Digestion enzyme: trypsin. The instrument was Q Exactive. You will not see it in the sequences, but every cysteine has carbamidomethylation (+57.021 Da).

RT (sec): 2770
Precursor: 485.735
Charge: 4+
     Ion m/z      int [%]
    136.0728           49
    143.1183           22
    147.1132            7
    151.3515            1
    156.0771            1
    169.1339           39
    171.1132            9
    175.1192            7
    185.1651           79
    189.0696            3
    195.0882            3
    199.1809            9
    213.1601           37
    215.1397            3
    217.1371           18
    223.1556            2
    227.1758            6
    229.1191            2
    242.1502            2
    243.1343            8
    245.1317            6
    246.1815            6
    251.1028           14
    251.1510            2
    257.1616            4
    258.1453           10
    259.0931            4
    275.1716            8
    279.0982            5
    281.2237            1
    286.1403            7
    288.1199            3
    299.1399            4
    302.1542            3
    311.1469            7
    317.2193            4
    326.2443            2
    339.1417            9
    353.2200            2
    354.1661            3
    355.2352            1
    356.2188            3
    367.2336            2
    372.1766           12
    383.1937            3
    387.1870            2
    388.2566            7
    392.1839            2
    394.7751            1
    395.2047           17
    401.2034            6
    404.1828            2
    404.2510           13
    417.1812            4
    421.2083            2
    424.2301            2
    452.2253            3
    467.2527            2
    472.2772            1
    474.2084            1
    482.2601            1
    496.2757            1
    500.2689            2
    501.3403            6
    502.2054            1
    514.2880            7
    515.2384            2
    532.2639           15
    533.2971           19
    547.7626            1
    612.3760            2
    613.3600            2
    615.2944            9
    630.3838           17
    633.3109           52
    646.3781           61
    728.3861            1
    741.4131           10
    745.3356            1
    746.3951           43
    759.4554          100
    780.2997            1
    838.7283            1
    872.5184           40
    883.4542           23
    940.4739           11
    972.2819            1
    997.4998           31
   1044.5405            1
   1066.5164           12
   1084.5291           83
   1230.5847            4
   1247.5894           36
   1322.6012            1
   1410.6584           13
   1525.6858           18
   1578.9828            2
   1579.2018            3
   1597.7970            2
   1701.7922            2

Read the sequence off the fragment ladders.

The neutral mass of the precursor (m/z 485.735, 4+) is 1938.911 Da.

With water plus a proton (19.018) as the starting point, the y ladder from the C-terminus reads:
y1 175.1192: +156.1014 = R
y3 395.2047: +220.0855 = a gap consistent with G + Y
y4 532.2639: +137.0592 = H
y5 633.3109: +101.0470 = T
y6 746.3951: +113.0842 = L/I
y7 883.4542: +137.0591 = H
y8 940.4739: +57.0197 = G
y9 997.4998: +57.0259 = G
y10 1084.5291: +87.0293 = S
y11 1247.5894: +163.0603 = Y
y12 1410.6584: +163.0690 = Y
y13 1525.6858: +115.0274 = D
Last y -> MH+ (whole peptide): 414.23 = an unread stretch

Starting from a proton (1.007), the b series reads from the N-terminus:
b2 245.1317: +244.1244 = a gap consistent with F + P, or L/I + M
b3 302.1542: +57.0225 = G

The complement of y 1525.6858 lies 113.09 from b 302.1542: L/I

That gives [244.1244 Da]GLDYYSGGHLTH[220.0855 Da]R; these steps do not settle the rest. Each L may be isoleucine.

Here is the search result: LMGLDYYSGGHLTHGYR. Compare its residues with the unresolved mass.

Gap 244.1244 -> LM (244.125)
Gap 220.0855 -> GY (220.085)
Total: 1938.905 Da calculated, 1938.911 Da from the precursor.

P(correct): 99%
Peak identities: y1 (175.1192) | a2 (217.1371) | b2 (245.1317) | int(GLD) (286.1403) | b3 (302.1542) | int(SGGH) (339.1417) | int(LDY) (392.1839) | y3 (395.2047) | int(MGLD) (417.1812) | y4-NH3 (515.2384) | y4 (532.2639) | y5-H2O (615.2944) | y5 (633.3109) | y6-H2O (728.3861) | y6 (746.3951) | y7 (883.4542) | y8 (940.4739) | y9 (997.4998) | y10-H2O (1066.5164) | y10 (1084.5291) | y11 (1247.5894) | y12 (1410.6584) | y13 (1525.6858)
Probably co-isolated: VLILESAVK (2+, m/z 486.31): y1 (147.1132) | b2 (213.1601) | y2 (246.1815) | y3 (317.2193) | b3 (326.2443) | y4 (404.2510) | y5 (533.2971) | y6 (646.3781)